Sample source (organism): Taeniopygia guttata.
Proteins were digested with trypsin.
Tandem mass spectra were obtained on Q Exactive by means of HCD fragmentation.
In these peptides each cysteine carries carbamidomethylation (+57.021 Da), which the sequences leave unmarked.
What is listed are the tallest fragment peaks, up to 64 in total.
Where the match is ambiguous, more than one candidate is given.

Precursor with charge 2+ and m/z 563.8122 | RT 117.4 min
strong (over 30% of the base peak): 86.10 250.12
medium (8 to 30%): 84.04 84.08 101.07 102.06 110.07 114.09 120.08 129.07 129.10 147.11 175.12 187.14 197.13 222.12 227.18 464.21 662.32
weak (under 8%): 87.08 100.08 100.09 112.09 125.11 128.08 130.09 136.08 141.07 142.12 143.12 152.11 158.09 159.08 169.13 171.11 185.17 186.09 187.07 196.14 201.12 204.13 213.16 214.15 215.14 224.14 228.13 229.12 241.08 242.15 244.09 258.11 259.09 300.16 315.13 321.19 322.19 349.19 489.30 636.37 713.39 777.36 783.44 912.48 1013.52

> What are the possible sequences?
  LTEFFTQIK: almost certain

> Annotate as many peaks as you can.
[(147.11, "y1 +K"), (489.30, "y4 +TQI"), (636.37, "y5 +F"), (783.44, "y6 +F"), (912.48, "y7 +E"), (215.14, "b2 +LT"), (129.10, "y1-H2O"), (130.09, "y1-NH3"), (197.13, "b2-H2O"), (187.14, "a2"), (84.04, "immonium E-H2O"), (84.08, "immonium K-NH3"), (86.10, "immonium L/I"), (101.07, "immonium Q"), (102.06, "immonium E"), (120.08, "immonium F")]

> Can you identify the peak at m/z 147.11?
Assignment for m/z 147.11: y1, i.e. the last residue (K), charge 1+.